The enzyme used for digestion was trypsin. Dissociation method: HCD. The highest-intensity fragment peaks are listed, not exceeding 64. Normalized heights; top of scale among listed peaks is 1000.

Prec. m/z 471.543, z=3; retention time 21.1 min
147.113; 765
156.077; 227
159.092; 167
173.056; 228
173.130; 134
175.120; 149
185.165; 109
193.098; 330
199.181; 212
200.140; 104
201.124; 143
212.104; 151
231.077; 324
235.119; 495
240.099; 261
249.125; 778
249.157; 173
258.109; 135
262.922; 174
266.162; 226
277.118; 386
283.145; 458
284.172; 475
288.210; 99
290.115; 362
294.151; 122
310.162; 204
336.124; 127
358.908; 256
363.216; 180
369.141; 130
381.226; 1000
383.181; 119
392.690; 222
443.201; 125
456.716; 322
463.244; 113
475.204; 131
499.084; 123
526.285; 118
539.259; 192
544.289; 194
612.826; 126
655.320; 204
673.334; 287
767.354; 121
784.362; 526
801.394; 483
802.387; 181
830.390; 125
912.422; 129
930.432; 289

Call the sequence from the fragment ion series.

The precursor at m/z 471.543, charge 3+, has a neutral mass of 1411.607 Da.

y-ion ladder, read starting at the C-terminus, from H2O plus a proton (19.018):
y1 147.113: +128.095 = K
y2 284.172: +137.059 = H
y3 381.226: +97.054 = P
y4 544.289: +163.063 = Y
y5 673.334: +129.045 = E
y6 801.394: +128.060 = Q
y7 930.432: +129.038 = E
Whole peptide (MH+) minus the last y ion: 482.18 = a gap (residues unknown)

Stepping through the b ions from the N-terminus, beginning from a proton (1.007):
b2 173.056: +172.049 = a gap (could be D + G, in either order)
b3 336.124: +163.068 = Y

The complement of y 930.432 lies 147.07 from b 336.124: F

That gives [172.049]YFEQEYPHK; these steps do not settle the rest.

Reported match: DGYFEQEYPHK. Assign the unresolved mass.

172.049 = DG (calculated 172.048)
Its calculated mass is 1411.604 Da, and the precursor gives 1411.607.

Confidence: 0.99
Matched peaks:
147.113: y1+
284.172: y2+
381.226: y3+
544.289: y4+
673.334: y5+
801.394: y6+
930.432: y7+
539.259: y8++
173.056: b2+
336.124: b3+
266.162: y2-H2O+
363.216: y3-H2O+
655.320: y5-H2O+
784.362: y6-NH3+
392.690: y6-NH3++
912.422: y7-H2O+
456.716: y7-H2O++
235.119: int. PH
240.099: int. EQ-H2O
249.125: int. FE-CO
258.109: int. EQ
277.118: int. FE